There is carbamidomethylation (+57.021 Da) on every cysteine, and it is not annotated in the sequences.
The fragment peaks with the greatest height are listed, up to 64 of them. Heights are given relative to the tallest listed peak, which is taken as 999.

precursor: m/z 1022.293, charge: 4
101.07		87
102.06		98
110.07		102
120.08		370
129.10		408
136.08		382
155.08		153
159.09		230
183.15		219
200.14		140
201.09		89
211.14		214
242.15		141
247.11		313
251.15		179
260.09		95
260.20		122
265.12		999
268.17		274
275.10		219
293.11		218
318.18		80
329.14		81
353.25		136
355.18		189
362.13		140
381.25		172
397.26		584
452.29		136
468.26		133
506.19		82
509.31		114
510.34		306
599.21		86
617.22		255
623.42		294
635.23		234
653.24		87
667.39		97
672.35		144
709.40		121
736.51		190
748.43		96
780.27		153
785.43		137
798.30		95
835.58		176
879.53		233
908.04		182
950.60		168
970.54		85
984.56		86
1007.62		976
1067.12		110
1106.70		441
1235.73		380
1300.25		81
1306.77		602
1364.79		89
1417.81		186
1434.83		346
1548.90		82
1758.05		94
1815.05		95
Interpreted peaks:
265.12  a_2
1007.62  y_9
1306.77  y_12
397.26  y_3
1106.70  y_10
129.10  y_1-H2O
136.08  Y immonium
1235.73  y_11
120.08  F immonium
1434.83  y_13
510.34  y_4
623.42  y_5
268.17  int LGP
635.23  b_6-H2O
879.53  y_16^2
159.09  W immonium
275.10  b_2-H2O
183.15  int PL-CO
293.11  b_2
211.14  int PL
736.51  y_6
355.18  int PAW
1417.81  y_13-NH3
908.04  y_17^2
251.15  int IH
835.58  y_7
381.25  int LGPL
950.60  y_8
155.08  int GP
672.35  int PAWLGF
242.15  int LQ
200.14  int AK
362.13  b_3-H2O
452.29  int PLLQ
468.26  int PAWL
260.20  y_2
709.40  y_13-NH3^2
110.07  H immonium
102.06  a_1
798.30  b_7-H2O
260.09  int SDG
1815.05  y_17
1758.05  y_16
201.09  int AE
653.24  b_6
101.07  Q immonium
1300.25  y_24^2
329.14  int QAE
318.18  int LGF
Potential peptides: {"EYSDGTYTEEIAKPAWLGFLGPLLQAEVGDVILIHLK": "90%"}
Chemical formula: C191H293N43O56 | Calculated mass: 4085.1401 Da | Share of listed intensity explained: 86% | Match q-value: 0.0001 | From protein: Hephaestin (Heph, Q9Z0Z4) | Protein positions: 80-116 | Neutral mass: 4085.143 Da

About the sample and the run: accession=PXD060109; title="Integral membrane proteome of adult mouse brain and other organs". Sample: Mus musculus. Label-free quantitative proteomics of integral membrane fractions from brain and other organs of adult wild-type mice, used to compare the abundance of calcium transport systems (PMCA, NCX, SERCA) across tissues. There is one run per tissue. Sample conditions: genotype: wild type; material: intestine; extract: integral membrane fraction (carbonate-extracted); time: adult. The digestion used trypsin.